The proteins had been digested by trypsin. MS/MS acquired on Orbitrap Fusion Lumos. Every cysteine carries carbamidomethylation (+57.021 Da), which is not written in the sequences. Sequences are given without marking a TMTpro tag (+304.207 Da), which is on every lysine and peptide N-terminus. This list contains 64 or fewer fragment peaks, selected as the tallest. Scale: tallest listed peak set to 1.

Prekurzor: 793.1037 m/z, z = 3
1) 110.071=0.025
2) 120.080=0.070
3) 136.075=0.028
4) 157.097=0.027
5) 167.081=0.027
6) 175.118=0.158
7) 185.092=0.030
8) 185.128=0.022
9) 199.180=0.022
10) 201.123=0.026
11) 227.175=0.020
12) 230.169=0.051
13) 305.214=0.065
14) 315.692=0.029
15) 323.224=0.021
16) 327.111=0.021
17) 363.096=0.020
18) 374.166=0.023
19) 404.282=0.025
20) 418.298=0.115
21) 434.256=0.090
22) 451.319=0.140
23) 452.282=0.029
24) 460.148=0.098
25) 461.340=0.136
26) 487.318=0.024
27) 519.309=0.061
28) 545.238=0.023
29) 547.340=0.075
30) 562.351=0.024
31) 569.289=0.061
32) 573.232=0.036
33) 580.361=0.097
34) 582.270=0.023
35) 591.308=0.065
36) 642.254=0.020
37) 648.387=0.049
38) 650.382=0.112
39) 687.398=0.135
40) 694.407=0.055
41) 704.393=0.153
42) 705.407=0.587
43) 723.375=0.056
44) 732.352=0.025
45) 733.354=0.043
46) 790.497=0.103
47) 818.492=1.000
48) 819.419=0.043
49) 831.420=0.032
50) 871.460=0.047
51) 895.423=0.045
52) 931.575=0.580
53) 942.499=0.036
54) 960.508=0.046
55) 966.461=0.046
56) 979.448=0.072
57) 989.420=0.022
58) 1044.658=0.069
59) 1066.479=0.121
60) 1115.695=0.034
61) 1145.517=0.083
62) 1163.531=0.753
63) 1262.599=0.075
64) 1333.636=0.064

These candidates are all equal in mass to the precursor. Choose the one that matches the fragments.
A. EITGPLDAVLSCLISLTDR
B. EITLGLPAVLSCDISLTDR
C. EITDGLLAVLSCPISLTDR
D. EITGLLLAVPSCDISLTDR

D (EITGLLLAVPSCDISLTDR).

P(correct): 99%
Assignments: {"y1": 175.12, "y5": 591.31, "y6": 704.39, "y7": 819.42, "y8": 979.45, "y9": 1066.48, "y10": 1163.53, "y10^2+": 582.27, "y11": 1262.60, "y12": 1333.64, "b1": 434.26, "b2": 547.34, "b3": 648.39, "b4": 705.41, "b5": 818.49, "b6": 931.58, "b7": 1044.66, "b8": 1115.70, "y3-NH3": 374.17, "y10-H2O": 1145.52, "b4-H2O": 687.40, "a5": 790.50, "PS-CO internal": 157.10, "PS-H2O internal": 167.08, "PS internal": 185.09, "LA internal": 185.13, "LL-CO internal": 199.18, "IS internal": 201.12, "LL internal": 227.18, "SCD internal": 363.10, "PSCD internal": 460.15, "PSCDI internal": 573.23, "cleaved tag": 305.21}